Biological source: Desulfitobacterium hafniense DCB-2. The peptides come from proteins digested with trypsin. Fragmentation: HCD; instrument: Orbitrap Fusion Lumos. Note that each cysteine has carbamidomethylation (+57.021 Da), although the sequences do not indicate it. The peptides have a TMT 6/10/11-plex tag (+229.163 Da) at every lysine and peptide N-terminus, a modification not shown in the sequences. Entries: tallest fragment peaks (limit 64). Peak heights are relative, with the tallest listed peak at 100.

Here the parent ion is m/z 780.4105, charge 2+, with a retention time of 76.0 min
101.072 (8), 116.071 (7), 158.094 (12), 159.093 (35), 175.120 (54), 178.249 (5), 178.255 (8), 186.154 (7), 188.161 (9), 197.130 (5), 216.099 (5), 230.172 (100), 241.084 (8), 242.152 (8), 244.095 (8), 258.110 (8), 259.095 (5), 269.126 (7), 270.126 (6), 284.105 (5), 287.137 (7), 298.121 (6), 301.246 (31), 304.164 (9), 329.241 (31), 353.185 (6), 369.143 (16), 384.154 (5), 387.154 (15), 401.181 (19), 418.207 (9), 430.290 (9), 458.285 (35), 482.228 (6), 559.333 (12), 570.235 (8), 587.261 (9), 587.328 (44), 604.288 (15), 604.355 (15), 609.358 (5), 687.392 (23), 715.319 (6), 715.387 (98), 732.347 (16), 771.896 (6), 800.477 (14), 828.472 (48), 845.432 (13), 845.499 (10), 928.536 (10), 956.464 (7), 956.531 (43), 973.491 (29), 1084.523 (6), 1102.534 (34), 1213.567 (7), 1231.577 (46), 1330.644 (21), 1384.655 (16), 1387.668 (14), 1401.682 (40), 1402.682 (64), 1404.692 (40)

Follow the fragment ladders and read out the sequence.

Converting the precursor at m/z 780.4105 (2+) to neutral mass gives 1558.806 Da.

y ladder (C-terminus first), start = water + proton (19.018):
y1 175.120: +156.102 = R
y2 304.164: +129.044 = E
y3 418.207: +114.043 = N
y4 604.288: +186.081 = W
y5 732.347: +128.059 = Q
y6 845.432: +113.085 = L/I
y7 973.491: +128.059 = Q
y8 1102.534: +129.043 = E
y9 1231.577: +129.043 = E
Delta (MH+ - last y): 328.24 = V with the terminal +229.16

b ladder (N-terminus first), start = proton (1.007):
b1 329.241: +328.234 = V with the terminal +229.16
b2 458.285: +129.044 = E
b3 587.328: +129.043 = E
b4 715.387: +128.059 = Q
b5 828.472: +113.085 = L/I
b6 956.531: +128.059 = Q

With a calculated mass of 1558.794 Da, VEEQIQWNER is the matched peptide. The masses do not tell L from I, so that choice is not read from the ladders.

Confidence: confident, 99%
Fragment ions: 230.172 cleaved tag, 715.387 b4, 175.120 y1, 828.472 b5, 1231.577 y9, 587.328 b3, 956.531 b6, 159.093 imm W, 458.285 b2, 1102.534 y8, 329.241 b1, 301.246 a1, 973.491 y7, 687.392 a4, 401.181 y3-17, 369.143 int. EEQ-18, 732.347 y5, 604.288 y4, 387.154 int. EEQ, 800.477 a5, 845.432 y6, 559.333 a3, 158.094 y1-17, 928.536 a6, 587.261 y4-17, 304.164 y2, 430.290 a2, 418.207 y3, 258.110 int. EQ, 244.095 int. NE, 242.152 int. QI, 241.084 int. EE-18, 101.072 imm Q, 956.464 y7-17, 287.137 y2-17, 1213.567 y9-18, 715.319 y5-17, 1084.523 y8-18, 771.896 precursor-17^2, 259.095 int. EE, 216.099 int. NE-28